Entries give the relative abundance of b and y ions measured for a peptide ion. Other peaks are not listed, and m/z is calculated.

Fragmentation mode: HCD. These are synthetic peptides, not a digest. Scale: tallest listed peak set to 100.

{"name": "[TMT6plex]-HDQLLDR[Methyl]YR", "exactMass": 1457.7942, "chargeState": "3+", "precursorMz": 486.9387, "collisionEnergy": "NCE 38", "mz": [175.119,184.118,241.632,254.653,305.661,312.167,338.182,362.203,367.229,368.709,425.251,476.258,482.256,489.280,508.299,546.793,561.317,610.315,623.326,723.399,736.410,836.483,951.510], "abundance": [54,11,16,75,74,5,16,13,31,10,5,3,100,81,16,19,9,57,6,16,4,3,13], "label": ["y(1)","b(1)++","b(2)++","y(3)++","b(3)++","y(4)++","y(2)","b(4)++","b(1)","y(5)++","y(6)++","b(6)++","b(2)","y(7)++","y(3)","y(8)++","b(7)++","b(3)","y(4)","b(4)","y(5)","b(5)","b(6)"]}

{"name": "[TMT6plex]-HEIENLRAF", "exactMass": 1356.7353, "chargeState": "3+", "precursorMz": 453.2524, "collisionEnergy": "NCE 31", "mz": [166.086,184.118,237.123,248.639,305.182,367.229,369.703,393.224,426.724,496.272,506.309,561.317,609.356,620.352,738.398,749.394,852.441,862.478,991.521], "abundance": [4,8,2,26,8,57,6,8,3,100,18,4,13,52,5,72,2,10,1], "label": ["y(1)","b(1)++","y(2)","b(2)++","b(3)++","b(1)","b(4)++","y(3)","b(5)++","b(2)","y(4)","b(7)++","b(3)","y(5)","b(4)","y(6)","b(5)","y(7)","y(8)"]}

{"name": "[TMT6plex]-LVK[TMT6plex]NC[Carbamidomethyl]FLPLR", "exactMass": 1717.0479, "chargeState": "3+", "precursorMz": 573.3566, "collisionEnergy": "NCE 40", "mz": [175.119,288.203,343.254,385.256,400.294,442.323,457.315,498.340,537.331,610.865,638.873,645.408,667.407,688.408,715.933,772.475,799.581,805.439,913.624,919.482,1073.654,1220.723,1276.740,1375.808], "abundance": [100,3,38,30,16,16,30,11,63,68,11,12,40,20,3,10,1,10,1,16,2,9,3,1], "label": ["y(1)","y(2)","b(1)","y(3)","b(3)++","b(2)","b(4)++","y(4)","b(5)++","b(6)++","y(8)++","y(5)","b(7)++","y(9)++","b(8)++","b(9)++","b(3)","y(6)","b(4)","y(7)","b(5)","b(6)","y(8)","y(9)"]}

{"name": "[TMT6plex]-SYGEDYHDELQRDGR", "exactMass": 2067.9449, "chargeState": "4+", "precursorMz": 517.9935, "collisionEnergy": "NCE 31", "mz": [175.119,232.140,317.202,347.167,372.709,375.851,430.206,437.230,468.548,480.266,494.744,503.268,537.287,541.243,563.273,584.924,598.757,613.278,644.805,663.278,666.330,702.319,719.820,781.357,795.351,876.882,944.420], "abundance": [8,29,5,4,10,61,95,20,22,12,76,3,20,6,66,2,7,13,18,9,20,13,3,100,7,3,22], "label": ["y(1)","y(2)","b(1)","y(3)","y(6)++","y(9)+++","y(10)+++","y(7)++","y(11)+++","b(2)","y(8)++","y(4)","b(3)","b(7)++","y(9)++","y(14)+++","b(8)++","b(13)+++","y(10)++","b(9)++","b(4)","y(11)++","b(10)++","b(5)","y(13)++","y(14)++","b(6)"]}

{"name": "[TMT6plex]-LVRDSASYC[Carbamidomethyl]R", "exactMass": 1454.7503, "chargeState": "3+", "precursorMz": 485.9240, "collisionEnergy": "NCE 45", "mz": [175.119,293.126,299.716,335.150,343.254,357.229,400.745,436.264,442.323,479.780,498.213,557.259,585.245,656.282,743.314,858.341,958.552], "abundance": [100,4,9,19,77,19,11,9,39,17,16,2,40,19,31,19,4], "label": ["y(1)","y(4)++","b(3)++","y(2)","b(1)","b(4)++","b(5)++","b(6)++","b(2)","b(7)++","y(3)","y(9)++","y(4)","y(5)","y(6)","y(7)","b(7)"]}

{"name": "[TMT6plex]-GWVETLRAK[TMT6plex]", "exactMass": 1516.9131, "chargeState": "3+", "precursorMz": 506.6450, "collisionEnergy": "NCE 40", "mz": [287.192,302.211,358.753,376.276,409.276,447.313,473.271,473.798,523.332,536.311,571.830,572.339,603.414,616.372,701.382,716.498,802.430,817.546,915.514,946.588,1045.657], "abundance": [31,6,10,55,46,100,83,7,12,16,3,80,5,13,84,2,39,6,11,11,8], "label": ["b(1)","y(3)++","y(4)++","y(1)","y(5)++","y(2)","b(2)","y(6)++","y(7)++","b(7)++","b(8)++","b(3)","y(3)","y(8)++","b(4)","y(4)","b(5)","y(5)","b(6)","y(6)","y(7)"]}

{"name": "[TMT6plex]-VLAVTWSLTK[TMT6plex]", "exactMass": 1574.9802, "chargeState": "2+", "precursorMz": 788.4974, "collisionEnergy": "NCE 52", "mz": [329.239,376.276,442.323,477.323,513.360,590.407,612.428,677.440,713.476], "abundance": [100,19,68,12,52,3,13,3,4], "label": ["b(1)","y(1)","b(2)","y(2)","b(3)","y(3)","b(4)","y(4)","b(5)"]}

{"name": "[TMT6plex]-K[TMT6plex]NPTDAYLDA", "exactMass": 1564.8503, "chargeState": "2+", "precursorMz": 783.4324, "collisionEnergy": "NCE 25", "mz": [205.082,318.166,507.803,543.321,587.428,624.853,681.395,701.471,738.909,865.394,1014.598,1085.635,1248.699], "abundance": [1,2,68,17,3,55,69,4,100,2,2,2,2], "label": ["y(2)","y(3)","b(5)++","b(6)++","b(1)","b(7)++","b(8)++","b(2)","b(9)++","y(8)","b(5)","b(6)","b(7)"]}

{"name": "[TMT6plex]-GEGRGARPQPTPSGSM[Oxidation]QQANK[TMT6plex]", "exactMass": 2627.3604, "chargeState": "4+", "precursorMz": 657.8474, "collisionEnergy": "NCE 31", "mz": [245.663,315.182,345.211,376.276,409.240,416.234,457.262,482.758,490.319,555.627,561.356,604.639,646.827,647.325,648.337,689.414,690.011,713.690,738.385,751.705,789.421,817.473,832.937,906.455,970.484], "abundance": [2,2,4,23,5,5,2,2,75,6,100,24,5,54,3,31,99,49,5,10,8,10,14,32,26], "label": ["y(2)++","b(4)++","y(4)++","y(1)","y(5)++","b(2)","b(7)++","y(6)++","y(2)","b(15)+++","y(3)","b(16)+++","y(10)++","b(17)+++","y(16)+++","y(4)","b(18)+++","b(19)+++","y(19)+++","b(20)+++","b(14)++","y(5)","b(15)++","b(16)++","b(17)++"]}

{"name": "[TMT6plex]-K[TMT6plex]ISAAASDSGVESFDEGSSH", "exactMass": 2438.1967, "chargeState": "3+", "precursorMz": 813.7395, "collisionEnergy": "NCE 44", "mz": [156.077,243.109,294.218,330.141,350.760,387.162,394.276,429.794,465.313,500.831,516.205,544.347,587.428,601.861,631.232,645.377,673.888,723.422,787.544,787.943,858.581,865.332,929.618,1000.656,1202.714,1346.768], "abundance": [100,26,10,7,6,12,27,27,38,24,6,10,21,54,5,20,44,7,7,6,8,1,9,5,6,5], "label": ["y(1)","y(2)","b(1)++","y(3)","b(2)++","y(4)","b(3)++","b(4)++","b(5)++","b(6)++","y(5)","b(7)++","b(1)","b(8)++","y(6)","b(9)++","b(10)++","b(11)++","b(3)","b(12)++","b(4)","y(8)","b(5)","b(6)","b(8)","b(10)"]}

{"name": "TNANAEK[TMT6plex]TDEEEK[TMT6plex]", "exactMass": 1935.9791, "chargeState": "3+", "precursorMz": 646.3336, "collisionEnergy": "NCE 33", "mz": [216.098,287.135,376.276,401.178,472.215,479.761,505.318,634.361,668.872,733.393,763.404,768.911,825.933,861.452,878.430,979.478], "abundance": [90,28,36,11,14,6,44,45,77,97,44,88,100,92,36,36], "label": ["b(2)","b(3)","y(1)","b(4)","b(5)","b(7)++","y(2)","y(3)","y(7)++","y(8)++","y(4)","y(9)++","y(10)++","y(11)++","y(5)","y(6)"]}